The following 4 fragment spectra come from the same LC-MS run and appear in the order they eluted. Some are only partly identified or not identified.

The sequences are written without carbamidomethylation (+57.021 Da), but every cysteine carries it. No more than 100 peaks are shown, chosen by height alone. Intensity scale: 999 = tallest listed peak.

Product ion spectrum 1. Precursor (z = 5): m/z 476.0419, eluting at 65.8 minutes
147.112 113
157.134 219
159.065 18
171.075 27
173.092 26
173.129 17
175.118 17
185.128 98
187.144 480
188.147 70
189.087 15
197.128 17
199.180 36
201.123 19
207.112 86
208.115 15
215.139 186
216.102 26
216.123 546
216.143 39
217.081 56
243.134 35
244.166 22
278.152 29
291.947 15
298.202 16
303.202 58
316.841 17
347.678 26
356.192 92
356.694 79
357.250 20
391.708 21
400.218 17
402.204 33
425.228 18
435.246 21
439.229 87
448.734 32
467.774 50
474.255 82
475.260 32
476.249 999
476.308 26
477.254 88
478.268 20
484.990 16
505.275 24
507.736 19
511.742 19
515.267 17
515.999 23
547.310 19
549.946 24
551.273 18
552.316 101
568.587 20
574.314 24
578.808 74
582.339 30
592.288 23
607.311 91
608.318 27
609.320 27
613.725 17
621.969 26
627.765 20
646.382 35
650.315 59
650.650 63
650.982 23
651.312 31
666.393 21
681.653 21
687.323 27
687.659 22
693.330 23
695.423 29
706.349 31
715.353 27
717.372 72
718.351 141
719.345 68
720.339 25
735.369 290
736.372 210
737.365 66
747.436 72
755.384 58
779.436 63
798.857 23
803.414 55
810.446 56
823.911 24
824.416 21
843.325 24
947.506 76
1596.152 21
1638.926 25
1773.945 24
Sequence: ALLESSEHYQAAQHDLAAHGVK as its M+1 isotope (fairly high)
Modifications: none | Species: Bdellovibrio bacteriovorus
Annotation: 147.112 (y1+), 157.134 (a2+), 185.128 (b2+), 303.202 (y3+), 474.255 (y9++), 582.339 (y6+), 592.288 (y16+++), 650.315 (y18+++), 650.650 (y18+++ isotope), 650.982 (y18+++ 2nd isotope), 651.312 (y18+++ 3rd isotope), 693.330 (y19+++), 695.423 (y7+), 810.446 (y8+), 947.506 (y9+)

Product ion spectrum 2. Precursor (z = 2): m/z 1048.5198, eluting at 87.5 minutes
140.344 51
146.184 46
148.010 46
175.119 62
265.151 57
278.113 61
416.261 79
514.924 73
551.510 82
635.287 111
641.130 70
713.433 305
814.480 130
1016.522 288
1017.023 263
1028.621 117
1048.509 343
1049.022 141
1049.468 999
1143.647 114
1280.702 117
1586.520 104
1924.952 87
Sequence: NYIGM(ox)GYHDTITPTVIQR as its M+1 isotope (fairly high)
Modifications: oxidation on M5 | Species: Bdellovibrio bacteriovorus
Annotation: 175.119 (y1+), 278.113 (b2+), 416.261 (y3+), 713.433 (y6+), 814.480 (y7+), 1028.621 (y9+), 1143.647 (y10+), 1280.702 (y11+)

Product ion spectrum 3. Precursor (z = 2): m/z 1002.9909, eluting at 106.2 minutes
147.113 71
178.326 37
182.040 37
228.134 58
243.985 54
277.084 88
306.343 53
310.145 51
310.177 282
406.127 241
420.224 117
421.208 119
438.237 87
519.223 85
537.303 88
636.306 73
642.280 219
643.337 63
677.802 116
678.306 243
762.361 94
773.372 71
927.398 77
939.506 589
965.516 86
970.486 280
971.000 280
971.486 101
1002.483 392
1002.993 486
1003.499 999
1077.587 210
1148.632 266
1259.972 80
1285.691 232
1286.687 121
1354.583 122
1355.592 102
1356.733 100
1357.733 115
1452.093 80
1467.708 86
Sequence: M(ox)EELEAHAIENAIVQYK as its M+1 isotope (high)
Modifications: oxidation on M1
Annotation: 147.113 (y1+), 228.134 (int(VQ)), 277.084 (b2+), 310.177 (y2+), 406.127 (b3+), 420.224 (y3-H2O+), 421.208 (y3-NH3+), 438.237 (y3+), 537.303 (y4+), 642.280 (b11++), 643.337 (y11++), 677.802 (b12++), 678.306 (b12++ isotope), 927.398 (b8+), 970.486 (precursor-CH4SO++), 1077.587 (y9+), 1148.632 (y10+), 1285.691 (y11+), 1286.687 (y11+ isotope), 1354.583 (b12+), 1355.592 (b12+ isotope), 1356.733 (y12+), 1357.733 (y12+ isotope), 1467.708 (b13+)

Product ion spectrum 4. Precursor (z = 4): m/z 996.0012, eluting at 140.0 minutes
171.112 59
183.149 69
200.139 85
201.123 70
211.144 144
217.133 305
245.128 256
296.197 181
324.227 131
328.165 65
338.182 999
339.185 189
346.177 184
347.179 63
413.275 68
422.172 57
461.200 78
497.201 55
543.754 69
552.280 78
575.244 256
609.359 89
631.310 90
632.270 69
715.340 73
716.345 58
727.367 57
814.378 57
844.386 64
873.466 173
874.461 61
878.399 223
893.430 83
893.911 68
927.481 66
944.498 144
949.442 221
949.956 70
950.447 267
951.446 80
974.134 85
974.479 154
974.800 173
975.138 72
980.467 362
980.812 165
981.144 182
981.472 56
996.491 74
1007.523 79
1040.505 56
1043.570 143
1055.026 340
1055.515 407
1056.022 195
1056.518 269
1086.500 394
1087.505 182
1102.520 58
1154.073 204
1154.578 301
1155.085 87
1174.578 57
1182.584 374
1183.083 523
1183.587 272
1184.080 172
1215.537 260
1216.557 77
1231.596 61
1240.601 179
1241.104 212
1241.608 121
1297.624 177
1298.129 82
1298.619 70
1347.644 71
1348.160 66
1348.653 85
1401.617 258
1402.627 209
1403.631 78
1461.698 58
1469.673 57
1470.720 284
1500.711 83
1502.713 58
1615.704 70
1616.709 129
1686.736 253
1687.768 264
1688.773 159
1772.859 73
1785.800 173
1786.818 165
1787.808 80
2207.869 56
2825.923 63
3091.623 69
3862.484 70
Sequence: LSLVSTSNAAVPFTNN(deam)GPTPLLVADVWEHAYYVDYR (medium) / LSLVSTSNAAVPFTN(deam)NGPTPLLVADVWEHAYYVDYR (very low) / LSLVSTSNAAVPFTNNGPTPLLVADVWEHAYYVDYR as its M+1 isotope (very low)
The 1 Da shift has two readings: isotope or deamidation.
Species: Bdellovibrio bacteriovorus
Annotation (top candidate): 171.112 (int(AV)), 183.149 (int(PL-CO)), 201.123 (b2+), 211.144 (int(PL)), 217.133 (int(PF-CO)), 245.128 (int(PF)), 296.197 (b3-H2O+), 324.227 (int(PLL)), 328.165 (int(PFT-H2O)), 338.182 (y2+), 339.185 (y2+ isotope), 346.177 (int(PFT)), 347.179 (int(PFT) isotope), 413.275 (b4+), 543.754 (y8++), 552.280 (y4+), 575.244 (int(PFTNN(deam))), 609.359 (int(PLLVAD)), 632.270 (int(PFTNN(deam)G)), 715.340 (y5+), 716.345 (y5+ isotope), 873.466 (b9+), 878.399 (y6+), 927.481 (b10-NH3+), 944.498 (b10+), 949.442 (y7+), 949.956 (y15++), 1043.570 (b11+), 1055.026 (y17++), 1086.500 (y8+), 1087.505 (y8+ isotope), 1154.073 (y19++), 1154.578 (y19++ isotope), 1155.085 (y19++ 2nd isotope), 1182.584 (y20++), 1183.083 (y20++ isotope), 1183.587 (y20++ 2nd isotope), 1184.080 (y20++ 3rd isotope), 1215.537 (y9+), 1231.596 (y21-NH3++), 1347.644 (y23++), 1401.617 (y10+), 1402.627 (y10+ isotope), 1403.631 (y10+ 2nd isotope), 1500.711 (y11+), 1615.704 (y12+), 1616.709 (y12+ isotope), 1686.736 (y13+), 1785.800 (y14+), 1786.818 (y14+ isotope), 1787.808 (y14+ 2nd isotope)

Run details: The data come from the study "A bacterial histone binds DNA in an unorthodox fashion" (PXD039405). The study tests whether the histone-fold protein Bd0055 is an abundant chromatin component in the predatory bacterium Bdellovibrio bacteriovorus. Label-free proteomics was done on whole cell extracts of attack-phase cells and on sucrose-gradient fractions (soluble top fraction versus nucleoid fraction) to measure protein abundance and nucleoid enrichment. This deposit holds whole cell extract runs and top-fraction runs, each in duplicate. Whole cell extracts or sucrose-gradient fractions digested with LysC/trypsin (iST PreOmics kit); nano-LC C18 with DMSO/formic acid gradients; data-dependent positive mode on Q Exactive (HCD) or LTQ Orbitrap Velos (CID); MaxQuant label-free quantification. enzyme=trypsin. MS/MS fragmentation: HCD.